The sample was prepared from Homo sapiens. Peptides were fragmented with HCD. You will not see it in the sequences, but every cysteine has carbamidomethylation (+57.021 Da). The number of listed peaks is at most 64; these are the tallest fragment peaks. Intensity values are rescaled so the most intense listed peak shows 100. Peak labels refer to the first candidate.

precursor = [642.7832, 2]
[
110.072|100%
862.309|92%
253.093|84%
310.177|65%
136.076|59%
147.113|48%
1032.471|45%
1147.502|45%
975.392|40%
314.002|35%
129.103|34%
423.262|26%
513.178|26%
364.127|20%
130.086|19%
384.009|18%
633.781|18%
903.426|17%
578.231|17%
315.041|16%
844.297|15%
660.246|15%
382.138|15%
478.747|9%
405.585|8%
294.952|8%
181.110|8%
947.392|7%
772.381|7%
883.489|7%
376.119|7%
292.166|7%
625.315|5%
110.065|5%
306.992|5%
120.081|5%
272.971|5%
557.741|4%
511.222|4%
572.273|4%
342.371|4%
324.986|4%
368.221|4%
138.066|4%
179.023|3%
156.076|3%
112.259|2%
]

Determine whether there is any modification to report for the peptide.
No, there is none to report.

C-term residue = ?
That is lysine (K).

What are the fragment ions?
147.113 [y_1], 310.177 [y_2], 423.262 [y_3], 625.315 [y_5], 772.381 [y_6], 903.426 [y_7], 1032.471 [y_8], 1147.502 [y_9], 253.093 [b_2], 382.138 [b_3], 513.178 [b_4], 660.246 [b_5], 862.309 [b_7], 975.392 [b_8], 129.103 [y_1-H2O], 130.086 [y_1-NH3], 292.166 [y_2-H2O], 364.127 [b_3-H2O], 844.297 [b_7-H2O], 947.392 [a_8], 633.781 [precursor-H2O 2+], 376.119 [internal-DEM], 110.072 [imm. H], 120.081 [imm. F], 136.076 [imm. Y]

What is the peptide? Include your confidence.
HDEMFSDIYK 99%

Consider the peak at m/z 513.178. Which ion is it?
m/z 513.178 is b_4: the first 4 residues (HDEM), charge 1+.